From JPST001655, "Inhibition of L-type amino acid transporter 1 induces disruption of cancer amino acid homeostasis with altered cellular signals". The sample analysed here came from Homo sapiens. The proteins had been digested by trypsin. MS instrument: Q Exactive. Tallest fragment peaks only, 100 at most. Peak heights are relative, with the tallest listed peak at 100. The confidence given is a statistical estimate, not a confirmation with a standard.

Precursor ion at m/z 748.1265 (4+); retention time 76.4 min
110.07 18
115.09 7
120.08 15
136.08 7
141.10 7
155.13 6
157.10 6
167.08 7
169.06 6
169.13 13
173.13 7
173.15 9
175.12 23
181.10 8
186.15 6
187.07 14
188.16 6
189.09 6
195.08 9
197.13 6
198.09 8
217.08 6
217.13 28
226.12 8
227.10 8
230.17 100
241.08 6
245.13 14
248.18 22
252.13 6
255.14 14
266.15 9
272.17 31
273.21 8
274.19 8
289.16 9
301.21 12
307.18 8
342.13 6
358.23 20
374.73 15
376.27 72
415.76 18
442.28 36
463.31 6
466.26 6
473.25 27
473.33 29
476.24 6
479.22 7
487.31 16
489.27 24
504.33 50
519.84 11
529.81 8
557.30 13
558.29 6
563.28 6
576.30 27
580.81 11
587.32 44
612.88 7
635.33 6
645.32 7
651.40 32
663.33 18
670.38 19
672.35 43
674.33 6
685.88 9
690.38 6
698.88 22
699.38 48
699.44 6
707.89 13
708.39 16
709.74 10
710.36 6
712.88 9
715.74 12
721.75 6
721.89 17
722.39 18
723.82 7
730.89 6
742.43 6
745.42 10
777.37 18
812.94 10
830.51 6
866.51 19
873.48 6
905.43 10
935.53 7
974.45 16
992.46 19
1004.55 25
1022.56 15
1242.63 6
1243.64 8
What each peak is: 376.27 (y1), 504.33 (y2), 651.40 (y3), 374.73 (y4²⁺), 358.23 (b1), 473.25 (b2), 830.51 (b3), 415.76 (b3²⁺), 529.81 (b5²⁺), 587.32 (b6²⁺), 487.31 (y2-NH3), 672.35 (b8-H3PO4²⁺), 721.89 (b9-H3PO4²⁺), 120.08 (immonium F), 230.17 (cleaved tag), 722.39 (b9-H3PO4²⁺ iso1)
First choice: [+229.1629]-QDK[+229.1629]PMDTS[+79.9663]VLSEEGGEPFQK[+229.1629] [60%]; alternatively [+229.1629]-QDK[+229.1629]PMDT[+79.9663]SVLSEEGGEPFQK[+229.1629] [35%]
Source protein: TP53-binding protein 1 (TP53BP1, Q12888); Location: 388-407; Species: Homo sapiens